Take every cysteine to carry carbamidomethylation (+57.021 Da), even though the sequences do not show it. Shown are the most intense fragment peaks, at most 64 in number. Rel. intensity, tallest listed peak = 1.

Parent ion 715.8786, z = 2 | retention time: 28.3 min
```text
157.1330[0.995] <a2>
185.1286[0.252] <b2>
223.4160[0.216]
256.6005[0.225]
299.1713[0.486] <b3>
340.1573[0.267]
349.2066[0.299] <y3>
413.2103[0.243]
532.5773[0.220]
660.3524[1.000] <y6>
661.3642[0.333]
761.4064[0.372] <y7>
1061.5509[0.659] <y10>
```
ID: AINATAQTPVDTTK (probable, 90%)
PTMs: none
Chemical formula: C60H103N17O23
Calculated monoisotopic mass: 1429.7413 Da
Share of listed intensity explained: 73%
Bonds covered: 6 of 13
Order taken from the database: A1-I2, T5-Q7, P9-D11, T12-K14

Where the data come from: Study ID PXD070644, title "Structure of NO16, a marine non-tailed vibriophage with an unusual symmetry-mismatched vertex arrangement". The study covers Vibrio anguillarum and Elsinorevirus NO16. Recorded for this sample: strain: NO16; material: purified virions; extract: S-Trap trypsin digestion; genome: MH730557. Digestion protease: trypsin. Instrument: Orbitrap Exploris 240 (fragmentation by HCD).